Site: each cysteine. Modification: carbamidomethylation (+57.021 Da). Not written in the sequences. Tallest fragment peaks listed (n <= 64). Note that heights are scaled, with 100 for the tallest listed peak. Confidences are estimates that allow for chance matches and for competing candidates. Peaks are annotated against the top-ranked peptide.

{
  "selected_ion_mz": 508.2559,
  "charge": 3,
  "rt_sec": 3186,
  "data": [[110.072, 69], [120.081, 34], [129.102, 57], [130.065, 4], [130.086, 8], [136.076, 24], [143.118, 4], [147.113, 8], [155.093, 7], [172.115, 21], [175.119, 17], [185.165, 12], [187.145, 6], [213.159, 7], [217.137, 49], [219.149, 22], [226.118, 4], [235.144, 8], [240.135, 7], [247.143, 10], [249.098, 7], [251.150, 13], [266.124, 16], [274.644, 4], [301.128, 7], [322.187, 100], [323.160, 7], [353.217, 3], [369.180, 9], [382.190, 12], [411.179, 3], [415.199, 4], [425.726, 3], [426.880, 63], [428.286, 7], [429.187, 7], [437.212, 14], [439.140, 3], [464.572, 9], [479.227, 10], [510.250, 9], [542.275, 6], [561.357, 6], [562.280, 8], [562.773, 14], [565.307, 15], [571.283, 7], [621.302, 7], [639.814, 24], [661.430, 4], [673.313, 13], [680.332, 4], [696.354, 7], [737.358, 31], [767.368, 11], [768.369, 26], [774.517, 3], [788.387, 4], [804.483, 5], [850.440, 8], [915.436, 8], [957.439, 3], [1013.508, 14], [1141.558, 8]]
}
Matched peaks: {"175.12": "y1 +R", "322.19": "y2 +F", "437.21": "y3 +D", "565.31": "y4 +K", "680.33": "y5 +D", "737.36": "y6 +G", "369.18": "y6 2+", "850.44": "y7 +I", "425.73": "y7 2+", "1013.51": "y8 +Y", "1141.56": "y9 +Q", "571.28": "y9 2+", "639.81": "y10 2+ +H", "426.88": "y10 3+", "696.35": "y11 2+ +L", "464.57": "y11 3+", "382.19": "b3 +MLH", "510.25": "b4 +Q", "673.31": "b5 +Y", "274.64": "y4-NH3 2+", "562.28": "y9-H2O 2+", "562.77": "y9-NH3 2+", "217.14": "a2", "251.15": "LH internal", "266.12": "HQ internal", "429.19": "HQY internal", "542.28": "LHQY internal", "110.07": "imm(H)", "120.08": "imm(F)", "136.08": "imm(Y)"}
Peptide: MLHQYIGDKDFR (99%)
Monoisotopic mass: 1521.7398 Da | Mass error: +4.0 ppm | Bond coverage: 11 of 11 | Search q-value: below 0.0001 | Protein: Aminopeptidase (NEMVEDRAFT_v1g240852, A7RUV9) | Position in protein: 399-410 | Observed mass: 1521.746 Da

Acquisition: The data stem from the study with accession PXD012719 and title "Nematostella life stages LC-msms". Organism: Nematostella vectensis. The sample was digested using trypsin. Acquired on Q Exactive with HCD.